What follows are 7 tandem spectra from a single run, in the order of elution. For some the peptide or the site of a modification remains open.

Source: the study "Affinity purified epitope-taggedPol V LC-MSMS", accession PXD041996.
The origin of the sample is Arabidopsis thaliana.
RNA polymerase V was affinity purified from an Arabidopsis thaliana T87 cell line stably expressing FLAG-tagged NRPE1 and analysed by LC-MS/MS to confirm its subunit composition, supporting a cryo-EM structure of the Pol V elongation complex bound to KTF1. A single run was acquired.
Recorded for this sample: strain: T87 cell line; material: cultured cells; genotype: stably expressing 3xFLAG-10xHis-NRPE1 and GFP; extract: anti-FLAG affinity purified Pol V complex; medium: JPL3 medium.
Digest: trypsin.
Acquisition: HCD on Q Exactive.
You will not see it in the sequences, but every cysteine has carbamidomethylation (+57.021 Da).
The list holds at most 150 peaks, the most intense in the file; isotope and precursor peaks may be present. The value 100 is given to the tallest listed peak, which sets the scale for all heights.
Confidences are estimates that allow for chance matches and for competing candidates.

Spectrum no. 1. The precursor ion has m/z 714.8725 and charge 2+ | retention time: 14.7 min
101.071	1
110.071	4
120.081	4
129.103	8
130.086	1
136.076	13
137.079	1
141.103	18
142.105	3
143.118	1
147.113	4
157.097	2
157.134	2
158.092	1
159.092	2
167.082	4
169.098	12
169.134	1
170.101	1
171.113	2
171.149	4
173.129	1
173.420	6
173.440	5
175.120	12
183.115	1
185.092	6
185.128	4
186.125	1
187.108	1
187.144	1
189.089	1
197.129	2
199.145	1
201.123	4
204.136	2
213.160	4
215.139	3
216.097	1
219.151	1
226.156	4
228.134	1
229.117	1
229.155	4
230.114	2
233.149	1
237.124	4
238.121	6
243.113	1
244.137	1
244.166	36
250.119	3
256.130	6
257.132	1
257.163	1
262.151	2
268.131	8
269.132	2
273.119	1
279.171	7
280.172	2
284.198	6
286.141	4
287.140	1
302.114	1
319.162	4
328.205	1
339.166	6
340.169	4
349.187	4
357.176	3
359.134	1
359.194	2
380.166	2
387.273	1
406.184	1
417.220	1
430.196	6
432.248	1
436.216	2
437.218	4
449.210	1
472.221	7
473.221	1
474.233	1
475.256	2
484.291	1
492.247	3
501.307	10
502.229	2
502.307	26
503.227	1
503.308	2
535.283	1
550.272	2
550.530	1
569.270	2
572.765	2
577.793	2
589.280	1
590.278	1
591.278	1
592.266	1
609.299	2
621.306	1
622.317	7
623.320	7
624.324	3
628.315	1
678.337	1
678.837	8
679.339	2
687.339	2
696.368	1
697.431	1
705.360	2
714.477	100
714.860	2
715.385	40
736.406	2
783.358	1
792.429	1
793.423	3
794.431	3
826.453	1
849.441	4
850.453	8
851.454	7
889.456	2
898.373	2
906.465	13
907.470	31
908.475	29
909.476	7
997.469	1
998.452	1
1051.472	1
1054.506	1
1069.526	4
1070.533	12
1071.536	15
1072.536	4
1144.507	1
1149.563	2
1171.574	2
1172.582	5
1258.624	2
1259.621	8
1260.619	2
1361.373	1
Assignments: 147.113 is y1, 204.136 is y2, 319.162 is y3, 432.248 is y4, 1071.536 is y9, 1172.582 is y10, 257.163 is b2, 129.103 is y1-H2O, 130.086 is y1-NH3, 186.125 is y2-H2O, 187.108 is y2-NH3, 1054.506 is y9-NH3, 577.793 is y10-H2O++, 705.360 is b6-H2O, 101.071 is Q immonium, 110.071 is H immonium, 1072.536 is y9 isotope
Ranking: {"KQTDHLHHLDGK": "35%"}
Apparently also in the isolation window: APSTYGGGLSVSSSR/2 at m/z 713.35, with 169.098 is b2, 175.120 is y1, 256.130 is b3, 262.151 is y2, 357.176 is b4, 436.216 is y4, 535.283 is y5, 622.317 is y6, 849.441 is y9, 906.465 is y10, 1069.526 is y11

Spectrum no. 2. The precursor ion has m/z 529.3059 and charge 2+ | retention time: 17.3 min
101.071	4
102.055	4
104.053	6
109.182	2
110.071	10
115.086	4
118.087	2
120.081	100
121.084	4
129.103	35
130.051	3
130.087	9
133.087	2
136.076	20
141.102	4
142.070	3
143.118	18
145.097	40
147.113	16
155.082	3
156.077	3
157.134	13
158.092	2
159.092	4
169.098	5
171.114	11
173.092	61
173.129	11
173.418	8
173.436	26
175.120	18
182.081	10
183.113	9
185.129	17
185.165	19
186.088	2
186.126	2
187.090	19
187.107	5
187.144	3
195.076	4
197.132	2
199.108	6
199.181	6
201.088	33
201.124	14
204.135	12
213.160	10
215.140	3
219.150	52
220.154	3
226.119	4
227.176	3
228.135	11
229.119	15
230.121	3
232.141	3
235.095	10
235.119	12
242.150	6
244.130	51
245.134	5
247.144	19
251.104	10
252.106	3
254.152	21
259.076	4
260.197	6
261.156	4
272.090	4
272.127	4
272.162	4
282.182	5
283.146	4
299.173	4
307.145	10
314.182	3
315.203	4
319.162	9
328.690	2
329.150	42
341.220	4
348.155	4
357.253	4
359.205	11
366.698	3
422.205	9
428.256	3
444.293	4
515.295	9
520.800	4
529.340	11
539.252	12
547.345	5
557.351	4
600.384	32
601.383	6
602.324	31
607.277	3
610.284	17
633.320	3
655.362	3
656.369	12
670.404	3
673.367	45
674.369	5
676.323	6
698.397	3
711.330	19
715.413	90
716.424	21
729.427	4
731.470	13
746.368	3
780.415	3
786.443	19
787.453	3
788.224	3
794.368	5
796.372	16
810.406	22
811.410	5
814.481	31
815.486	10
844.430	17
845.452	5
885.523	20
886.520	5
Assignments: none made
Ranking: no reliable match

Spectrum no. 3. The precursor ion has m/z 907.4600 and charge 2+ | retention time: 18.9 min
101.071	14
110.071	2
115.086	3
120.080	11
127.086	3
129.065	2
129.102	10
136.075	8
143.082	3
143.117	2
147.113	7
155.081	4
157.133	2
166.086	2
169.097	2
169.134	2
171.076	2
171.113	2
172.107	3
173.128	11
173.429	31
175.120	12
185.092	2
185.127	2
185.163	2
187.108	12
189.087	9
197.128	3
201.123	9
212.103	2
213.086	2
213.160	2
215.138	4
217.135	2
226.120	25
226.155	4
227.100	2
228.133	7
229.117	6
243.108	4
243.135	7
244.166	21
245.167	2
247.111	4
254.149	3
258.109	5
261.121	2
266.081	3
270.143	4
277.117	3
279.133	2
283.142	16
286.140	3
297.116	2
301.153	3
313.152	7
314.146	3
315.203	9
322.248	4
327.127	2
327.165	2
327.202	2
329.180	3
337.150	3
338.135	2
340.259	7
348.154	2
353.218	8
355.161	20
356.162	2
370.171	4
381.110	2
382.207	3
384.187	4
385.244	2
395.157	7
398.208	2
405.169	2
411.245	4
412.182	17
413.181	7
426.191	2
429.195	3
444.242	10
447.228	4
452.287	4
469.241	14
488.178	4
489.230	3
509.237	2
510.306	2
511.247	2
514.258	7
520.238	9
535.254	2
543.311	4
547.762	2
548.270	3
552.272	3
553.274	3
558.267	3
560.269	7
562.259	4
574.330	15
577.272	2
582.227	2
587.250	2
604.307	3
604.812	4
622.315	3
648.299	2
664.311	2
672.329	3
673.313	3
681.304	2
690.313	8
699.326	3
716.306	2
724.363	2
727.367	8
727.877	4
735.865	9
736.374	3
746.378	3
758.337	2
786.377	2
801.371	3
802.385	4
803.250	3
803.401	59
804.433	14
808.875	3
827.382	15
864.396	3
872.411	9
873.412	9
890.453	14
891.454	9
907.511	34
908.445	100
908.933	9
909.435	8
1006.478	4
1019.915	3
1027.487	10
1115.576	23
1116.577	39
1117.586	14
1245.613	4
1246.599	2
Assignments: 147.113 is y1, 244.166 is y2, 315.203 is y3, 444.242 is y4, 543.311 is y5, 890.453 is y8, 1115.576 is y10, 189.087 is b2, 699.326 is b7, 129.102 is y1-H2O, 226.155 is y2-H2O, 171.076 is b2-H2O, 270.143 is b3-H2O, 327.165 is b4-H2O, 552.272 is b6-H2O, 101.071 is Q immonium, 136.075 is Y immonium, 245.167 is y2 isotope, 891.454 is y8 isotope
Ranking: {"STVGPQEPQSPYVEAPK": "90%"}

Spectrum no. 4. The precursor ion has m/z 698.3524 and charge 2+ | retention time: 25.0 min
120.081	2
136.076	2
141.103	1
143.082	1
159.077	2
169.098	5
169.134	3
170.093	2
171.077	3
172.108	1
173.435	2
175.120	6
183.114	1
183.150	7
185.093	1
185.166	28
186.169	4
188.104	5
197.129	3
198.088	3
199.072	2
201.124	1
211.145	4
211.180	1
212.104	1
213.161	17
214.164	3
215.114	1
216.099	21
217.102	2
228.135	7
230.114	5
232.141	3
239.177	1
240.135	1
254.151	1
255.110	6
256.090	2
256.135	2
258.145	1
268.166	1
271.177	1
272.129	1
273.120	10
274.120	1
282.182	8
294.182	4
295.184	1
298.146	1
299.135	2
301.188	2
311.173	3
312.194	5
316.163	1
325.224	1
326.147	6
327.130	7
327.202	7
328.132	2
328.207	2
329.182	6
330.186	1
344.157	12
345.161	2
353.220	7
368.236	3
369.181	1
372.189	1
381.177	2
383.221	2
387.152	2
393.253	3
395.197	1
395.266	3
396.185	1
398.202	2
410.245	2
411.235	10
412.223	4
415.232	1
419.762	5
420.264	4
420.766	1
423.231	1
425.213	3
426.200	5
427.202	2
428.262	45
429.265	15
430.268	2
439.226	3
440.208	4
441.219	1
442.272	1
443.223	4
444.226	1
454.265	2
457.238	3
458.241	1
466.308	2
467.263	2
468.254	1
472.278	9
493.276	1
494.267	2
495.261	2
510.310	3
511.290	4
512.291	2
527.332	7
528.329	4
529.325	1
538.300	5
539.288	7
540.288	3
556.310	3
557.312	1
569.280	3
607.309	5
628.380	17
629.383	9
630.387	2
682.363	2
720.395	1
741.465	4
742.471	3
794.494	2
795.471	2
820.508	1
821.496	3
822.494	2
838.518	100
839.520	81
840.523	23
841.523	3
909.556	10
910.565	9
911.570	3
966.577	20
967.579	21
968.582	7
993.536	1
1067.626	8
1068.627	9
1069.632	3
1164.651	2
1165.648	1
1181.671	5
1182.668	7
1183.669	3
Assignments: none made
Ranking: unassigned
A peptide near this m/z would explain some peaks: VLNTGAPITVPVGR/2 at m/z 697.41, with 175.120 is y1, 213.161 is b2, 232.141 is y2, 327.202 is b3, 428.262 is y4, 527.332 is y5, 556.310 is b6, 628.380 is y6, 741.465 is y7, 838.518 is y8, 909.556 is y9, 966.577 is y10, 1067.626 is y11, 1181.671 is y12

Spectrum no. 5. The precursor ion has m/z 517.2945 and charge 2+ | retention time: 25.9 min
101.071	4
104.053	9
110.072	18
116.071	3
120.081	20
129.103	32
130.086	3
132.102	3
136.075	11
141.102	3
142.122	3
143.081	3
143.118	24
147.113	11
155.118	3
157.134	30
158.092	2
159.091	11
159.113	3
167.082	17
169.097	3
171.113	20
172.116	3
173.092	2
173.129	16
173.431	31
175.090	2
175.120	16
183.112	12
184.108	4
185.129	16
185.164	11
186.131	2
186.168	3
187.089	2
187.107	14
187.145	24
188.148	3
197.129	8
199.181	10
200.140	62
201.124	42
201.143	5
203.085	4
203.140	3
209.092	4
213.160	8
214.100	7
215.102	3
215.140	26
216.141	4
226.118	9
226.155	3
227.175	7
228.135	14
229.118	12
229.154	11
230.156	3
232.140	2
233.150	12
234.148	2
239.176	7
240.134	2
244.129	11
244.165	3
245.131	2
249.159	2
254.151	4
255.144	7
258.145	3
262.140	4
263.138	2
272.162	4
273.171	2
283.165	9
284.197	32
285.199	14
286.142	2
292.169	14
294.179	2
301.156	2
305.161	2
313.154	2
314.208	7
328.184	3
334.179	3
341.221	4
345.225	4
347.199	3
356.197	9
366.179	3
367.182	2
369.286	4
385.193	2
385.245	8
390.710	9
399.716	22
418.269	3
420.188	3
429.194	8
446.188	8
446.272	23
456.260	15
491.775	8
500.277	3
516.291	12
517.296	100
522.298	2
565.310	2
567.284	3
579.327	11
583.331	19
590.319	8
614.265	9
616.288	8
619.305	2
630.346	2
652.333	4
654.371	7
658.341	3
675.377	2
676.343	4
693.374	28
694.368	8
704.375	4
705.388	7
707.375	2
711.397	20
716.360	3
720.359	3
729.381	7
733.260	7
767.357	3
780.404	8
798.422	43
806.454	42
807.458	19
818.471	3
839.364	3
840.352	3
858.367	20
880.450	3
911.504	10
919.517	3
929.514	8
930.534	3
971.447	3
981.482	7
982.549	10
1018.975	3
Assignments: 175.120 is y1, 579.327 is y5, 693.374 is y6, 806.454 is y7, 228.135 is b2, 341.221 is b3, 158.092 is y1-NH3, 305.161 is y2-NH3, 676.343 is y6-NH3, 200.140 is a2, 517.296 is precursor++, 120.081 is F immonium, 201.143 is a2 isotope, 807.458 is y7 isotope
Ranking: {"NILNGTVFR": "50%"}

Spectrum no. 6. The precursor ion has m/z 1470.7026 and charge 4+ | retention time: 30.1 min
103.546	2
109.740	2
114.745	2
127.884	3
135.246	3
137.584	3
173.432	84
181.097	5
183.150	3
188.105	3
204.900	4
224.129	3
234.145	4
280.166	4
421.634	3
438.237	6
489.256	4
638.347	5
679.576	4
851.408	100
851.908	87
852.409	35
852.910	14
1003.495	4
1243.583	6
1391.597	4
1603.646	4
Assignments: none made
Ranking: no reliable match

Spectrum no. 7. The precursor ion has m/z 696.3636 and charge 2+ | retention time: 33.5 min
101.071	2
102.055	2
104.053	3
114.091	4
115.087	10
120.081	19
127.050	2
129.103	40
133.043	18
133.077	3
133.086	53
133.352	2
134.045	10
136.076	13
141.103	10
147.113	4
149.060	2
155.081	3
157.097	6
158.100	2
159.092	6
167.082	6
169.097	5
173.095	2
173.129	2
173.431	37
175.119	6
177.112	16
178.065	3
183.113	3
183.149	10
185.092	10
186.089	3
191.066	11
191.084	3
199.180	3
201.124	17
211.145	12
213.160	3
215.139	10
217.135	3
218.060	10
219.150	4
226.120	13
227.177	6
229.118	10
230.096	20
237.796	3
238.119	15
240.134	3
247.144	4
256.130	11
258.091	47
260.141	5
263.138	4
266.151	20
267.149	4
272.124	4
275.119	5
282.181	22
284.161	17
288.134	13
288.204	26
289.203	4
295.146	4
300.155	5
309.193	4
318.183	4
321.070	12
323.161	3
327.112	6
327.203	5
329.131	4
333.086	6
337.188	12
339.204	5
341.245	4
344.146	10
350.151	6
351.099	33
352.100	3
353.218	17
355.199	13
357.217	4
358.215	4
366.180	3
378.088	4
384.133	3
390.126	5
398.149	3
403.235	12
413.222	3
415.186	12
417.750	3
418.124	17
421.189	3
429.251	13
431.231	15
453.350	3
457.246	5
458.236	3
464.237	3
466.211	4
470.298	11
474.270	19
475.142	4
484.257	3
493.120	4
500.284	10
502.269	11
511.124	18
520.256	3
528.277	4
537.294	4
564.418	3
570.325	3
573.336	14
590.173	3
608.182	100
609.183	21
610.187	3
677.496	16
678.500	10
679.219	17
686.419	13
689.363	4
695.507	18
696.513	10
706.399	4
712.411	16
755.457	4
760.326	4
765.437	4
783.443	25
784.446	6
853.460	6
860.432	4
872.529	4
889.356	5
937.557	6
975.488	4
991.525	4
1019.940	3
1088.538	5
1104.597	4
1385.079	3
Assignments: none made
Ranking: unidentified